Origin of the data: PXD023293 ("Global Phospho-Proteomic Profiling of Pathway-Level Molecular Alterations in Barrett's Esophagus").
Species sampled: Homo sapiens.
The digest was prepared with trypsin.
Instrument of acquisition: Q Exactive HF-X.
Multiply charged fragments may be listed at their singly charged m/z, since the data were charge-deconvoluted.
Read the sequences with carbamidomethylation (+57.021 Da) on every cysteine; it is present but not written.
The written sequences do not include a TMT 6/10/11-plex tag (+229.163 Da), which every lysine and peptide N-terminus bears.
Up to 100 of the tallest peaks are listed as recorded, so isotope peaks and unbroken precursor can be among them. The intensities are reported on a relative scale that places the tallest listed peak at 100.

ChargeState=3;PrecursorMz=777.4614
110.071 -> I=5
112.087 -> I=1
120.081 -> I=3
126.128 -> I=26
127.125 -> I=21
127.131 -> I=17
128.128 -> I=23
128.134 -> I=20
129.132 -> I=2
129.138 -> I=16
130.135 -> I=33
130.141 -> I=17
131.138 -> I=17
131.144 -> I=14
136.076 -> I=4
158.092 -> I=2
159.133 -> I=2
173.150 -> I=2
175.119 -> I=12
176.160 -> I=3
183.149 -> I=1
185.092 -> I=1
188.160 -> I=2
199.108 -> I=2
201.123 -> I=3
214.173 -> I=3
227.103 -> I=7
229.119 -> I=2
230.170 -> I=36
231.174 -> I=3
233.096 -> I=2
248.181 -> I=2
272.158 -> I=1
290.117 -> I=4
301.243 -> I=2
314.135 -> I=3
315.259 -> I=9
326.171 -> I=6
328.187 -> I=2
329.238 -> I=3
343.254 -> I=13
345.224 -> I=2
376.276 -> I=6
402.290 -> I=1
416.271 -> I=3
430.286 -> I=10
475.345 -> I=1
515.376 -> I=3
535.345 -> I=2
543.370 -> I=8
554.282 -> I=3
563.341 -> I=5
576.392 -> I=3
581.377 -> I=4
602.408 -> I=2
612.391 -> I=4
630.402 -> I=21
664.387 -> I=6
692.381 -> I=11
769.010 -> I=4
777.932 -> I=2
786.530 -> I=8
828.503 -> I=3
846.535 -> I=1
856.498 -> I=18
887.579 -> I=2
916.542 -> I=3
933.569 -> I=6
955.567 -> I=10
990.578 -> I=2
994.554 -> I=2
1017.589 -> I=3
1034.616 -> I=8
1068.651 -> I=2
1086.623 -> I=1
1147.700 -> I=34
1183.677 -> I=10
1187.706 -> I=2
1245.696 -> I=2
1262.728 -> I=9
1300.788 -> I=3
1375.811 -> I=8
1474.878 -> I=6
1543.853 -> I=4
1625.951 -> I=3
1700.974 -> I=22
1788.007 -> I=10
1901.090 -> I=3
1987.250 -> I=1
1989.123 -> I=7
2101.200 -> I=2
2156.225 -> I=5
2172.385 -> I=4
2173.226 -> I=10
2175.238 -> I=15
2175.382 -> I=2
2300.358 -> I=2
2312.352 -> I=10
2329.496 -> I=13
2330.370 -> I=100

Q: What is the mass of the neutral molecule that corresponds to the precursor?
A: 2329.362 Da, where the mass equals 3 times (m/z − 1.00728).

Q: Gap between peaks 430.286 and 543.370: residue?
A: Gap 113.084: leucine or isoleucine (L/I), residue mass 113.084.

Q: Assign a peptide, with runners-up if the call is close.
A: LSLSPEVLDLTSNSLKR, confident

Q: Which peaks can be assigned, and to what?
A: 2330.370: prec | 230.170: cleaved tag | 1147.700: y8 | 130.135: reporter ion | 126.128: reporter ion | 128.128: reporter ion | 1700.974: y13 | 630.402: b4 | 127.125: reporter ion | 128.134: reporter ion | 856.498: b6 | 131.138: reporter ion | 130.141: reporter ion | 127.131: reporter ion | 129.138: reporter ion | 131.144: reporter ion | 343.254: b1 | 175.119: y1 | 430.286: b2 | 1788.007: y14 | 955.567: b7 | 1183.677: b9 | 1262.728: y9 | 315.259: a1 | 1375.811: y10 | 543.370: b3 | 1034.616: y7 | 227.103: int PE | 326.171: int PEV | 933.569: y6 | 1474.878: y11 | 612.391: b4-H2O | 916.542: y6-NH3 | 314.135: int SPE | 201.123: int SL | 1017.589: y7-NH3 | 554.282: int PEVLD | 1901.090: y15 | 515.376: a3 | 231.174: cleaved tag M+1 | 828.503: a6 | 1245.696: y9-NH3 | 129.132: reporter ion | 199.108: int PE-CO | 328.187: int VLD | 229.119: int EV | 602.408: a4 | 1068.651: b8 | 158.092: y1-NH3 | 112.087: Imm-R-NH3 | 402.290: a2 | 846.535: y5 | 185.092: int SP

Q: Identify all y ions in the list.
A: y1, y5, y6, y7, y8, y9, y10, y11, y13, y14 and y15.

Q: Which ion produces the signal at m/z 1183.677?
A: m/z 1183.677 is labelled b9, which refers to the first 9 residues (LSLSPEVLD), charge 1+.

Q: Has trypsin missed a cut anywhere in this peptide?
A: Yes, 1; the enzyme did not cut after K16.

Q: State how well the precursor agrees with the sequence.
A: Expected m/z 777.4614; deviation 0.0 ppm.